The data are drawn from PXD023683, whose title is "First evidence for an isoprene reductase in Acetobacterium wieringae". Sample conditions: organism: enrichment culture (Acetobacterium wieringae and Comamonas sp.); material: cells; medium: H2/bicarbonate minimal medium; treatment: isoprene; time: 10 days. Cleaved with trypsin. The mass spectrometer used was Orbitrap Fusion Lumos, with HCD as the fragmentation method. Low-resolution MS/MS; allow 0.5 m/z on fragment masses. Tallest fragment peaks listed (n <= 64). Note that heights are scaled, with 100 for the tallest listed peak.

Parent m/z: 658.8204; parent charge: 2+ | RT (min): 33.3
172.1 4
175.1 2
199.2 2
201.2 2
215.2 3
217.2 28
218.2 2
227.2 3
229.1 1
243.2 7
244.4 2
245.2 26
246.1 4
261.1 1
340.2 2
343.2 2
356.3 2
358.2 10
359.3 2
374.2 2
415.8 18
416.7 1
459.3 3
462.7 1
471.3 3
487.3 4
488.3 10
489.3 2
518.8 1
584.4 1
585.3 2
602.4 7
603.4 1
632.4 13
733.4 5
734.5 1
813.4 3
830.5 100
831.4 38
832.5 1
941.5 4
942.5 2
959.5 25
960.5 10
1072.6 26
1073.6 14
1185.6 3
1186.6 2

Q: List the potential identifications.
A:
1. MLLEPMNPSER | 0.99

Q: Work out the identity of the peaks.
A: {"a2+": 217.2, "b2-H2O+": 227.2, "b2+": 245.2, "b3-H2O+": 340.2, "b3+": 358.2, "b3+ isotope": 359.3, "y3-NH3+": 374.2, "y7++": 415.8, "a4+": 459.3, "b4+": 487.3, "y4+": 488.3, "y4+ isotope": 489.3, "y5+": 602.4, "y5+ isotope": 603.4, "y6+": 733.4, "y6+ isotope": 734.5, "y7-NH3+": 813.4, "y7+": 830.5, "y7+ isotope": 831.4, "y8-H2O+": 941.5, "y8+": 959.5, "y8+ isotope": 960.5, "y9+": 1072.6, "y9+ isotope": 1073.6, "y10+": 1185.6, "y10+ isotope": 1186.6}

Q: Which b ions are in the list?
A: b2, b3 and b4.